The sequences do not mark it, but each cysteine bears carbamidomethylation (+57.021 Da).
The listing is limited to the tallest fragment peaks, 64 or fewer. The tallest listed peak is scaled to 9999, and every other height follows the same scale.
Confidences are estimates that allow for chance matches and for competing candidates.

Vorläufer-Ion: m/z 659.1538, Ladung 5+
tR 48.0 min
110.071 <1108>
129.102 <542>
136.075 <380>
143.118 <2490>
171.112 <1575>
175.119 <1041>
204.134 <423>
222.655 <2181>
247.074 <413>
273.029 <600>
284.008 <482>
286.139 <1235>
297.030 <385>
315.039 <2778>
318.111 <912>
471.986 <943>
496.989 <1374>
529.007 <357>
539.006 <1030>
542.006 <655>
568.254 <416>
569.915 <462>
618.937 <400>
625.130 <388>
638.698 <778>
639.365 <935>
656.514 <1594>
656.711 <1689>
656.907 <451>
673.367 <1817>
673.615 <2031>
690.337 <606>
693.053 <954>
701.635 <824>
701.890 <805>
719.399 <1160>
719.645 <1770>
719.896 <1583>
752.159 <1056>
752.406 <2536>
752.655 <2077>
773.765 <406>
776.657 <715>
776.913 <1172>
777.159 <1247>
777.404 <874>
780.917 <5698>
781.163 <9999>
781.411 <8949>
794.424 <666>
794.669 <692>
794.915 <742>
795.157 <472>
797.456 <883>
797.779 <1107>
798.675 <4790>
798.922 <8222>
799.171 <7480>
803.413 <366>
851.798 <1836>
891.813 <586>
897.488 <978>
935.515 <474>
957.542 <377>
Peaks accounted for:
175.12	y1 +R
222.66	y3(2+) +LR
957.54	y15(2+)
638.70	y15(3+)
693.05	y16(3+) +Y
773.77	y18(3+) +NK
851.80	y20(3+) +YA
897.49	y21(3+) +H
171.11	b2 +VA
286.14	b3 +D
143.12	a2
110.07	immonium H
136.08	immonium Y
Proposed sequence: VADMALHYANKYNIMLVRLNSKWDLRR as its M+1 isotope
ID confidence: high
Explained intensity: 15% | Source protein: T-complex protein 1 subunit theta (CCT8, P50990) | Location: 297-323 | Protein's organism: Homo sapiens | Observed mass: 3290.733 Da (M+1 peak) | Residues the ladder does not order: V1-A2, M4-L6, Y8-A9, N10-K11, N13-D24, L25-R26

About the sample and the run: The sample was sourced from Homo sapiens. Digestion: trypsin. Fragmentation type: HCD.